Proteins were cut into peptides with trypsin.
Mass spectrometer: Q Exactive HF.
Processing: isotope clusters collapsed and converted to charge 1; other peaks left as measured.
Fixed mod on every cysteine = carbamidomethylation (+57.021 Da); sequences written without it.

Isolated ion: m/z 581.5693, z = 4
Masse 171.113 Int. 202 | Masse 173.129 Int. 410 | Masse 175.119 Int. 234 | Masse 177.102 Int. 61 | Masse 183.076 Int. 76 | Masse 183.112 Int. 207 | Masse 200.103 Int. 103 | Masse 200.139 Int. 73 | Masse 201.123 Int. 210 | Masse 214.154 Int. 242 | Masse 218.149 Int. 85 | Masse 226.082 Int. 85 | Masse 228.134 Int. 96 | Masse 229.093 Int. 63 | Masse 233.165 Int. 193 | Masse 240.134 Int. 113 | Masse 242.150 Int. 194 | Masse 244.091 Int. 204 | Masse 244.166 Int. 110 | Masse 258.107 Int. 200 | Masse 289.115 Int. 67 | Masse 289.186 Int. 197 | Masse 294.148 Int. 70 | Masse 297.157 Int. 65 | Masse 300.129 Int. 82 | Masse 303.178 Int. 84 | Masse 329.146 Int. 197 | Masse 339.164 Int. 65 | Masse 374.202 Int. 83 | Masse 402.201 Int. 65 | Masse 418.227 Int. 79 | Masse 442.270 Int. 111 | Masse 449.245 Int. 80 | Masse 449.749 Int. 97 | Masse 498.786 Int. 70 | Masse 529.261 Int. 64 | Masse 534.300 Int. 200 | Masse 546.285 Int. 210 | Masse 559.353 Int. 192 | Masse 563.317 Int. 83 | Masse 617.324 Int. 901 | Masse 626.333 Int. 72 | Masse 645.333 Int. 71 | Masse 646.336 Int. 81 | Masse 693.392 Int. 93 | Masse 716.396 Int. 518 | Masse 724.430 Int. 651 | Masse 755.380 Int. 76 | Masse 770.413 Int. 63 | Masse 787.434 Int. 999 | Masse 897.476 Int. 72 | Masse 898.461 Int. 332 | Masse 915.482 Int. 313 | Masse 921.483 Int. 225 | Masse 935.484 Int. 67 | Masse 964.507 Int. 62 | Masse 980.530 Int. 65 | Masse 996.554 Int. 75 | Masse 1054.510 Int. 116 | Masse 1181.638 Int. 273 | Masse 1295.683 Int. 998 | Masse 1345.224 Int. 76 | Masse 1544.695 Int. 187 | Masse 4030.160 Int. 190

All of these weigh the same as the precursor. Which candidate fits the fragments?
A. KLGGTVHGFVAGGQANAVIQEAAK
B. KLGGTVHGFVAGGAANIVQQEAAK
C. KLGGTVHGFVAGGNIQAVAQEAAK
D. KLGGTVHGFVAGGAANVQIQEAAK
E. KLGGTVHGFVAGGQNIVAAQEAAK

The answer is C. Matched b and y fragment ions: 11 for A, 11 for B, 15 for C, 11 for D and 12 for E.

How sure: 99%
Fragment assignments:
m/z 171.113: int LG
m/z 200.103: int QA
m/z 200.139: y2-H2O
m/z 201.123: y2-NH3
m/z 214.154: int IQ-CO
m/z 218.149: y2
m/z 228.134: int NI
m/z 229.093: int GGN
m/z 242.150: int IQ
m/z 258.107: int QE
m/z 289.186: y3
m/z 300.129: int AGGN
m/z 329.146: int AQE
m/z 418.227: y4
m/z 449.245: b9 2+
m/z 498.786: b10 2+
m/z 529.261: y5-NH3
m/z 534.300: b11 2+
m/z 546.285: y5
m/z 617.324: y6
m/z 693.392: b7
m/z 716.396: y7
m/z 770.413: y8-NH3
m/z 787.434: y8
m/z 897.476: y9-H2O
m/z 898.461: y9-NH3
m/z 915.482: y9
m/z 996.554: b10
m/z 1181.638: b13
m/z 1295.683: b14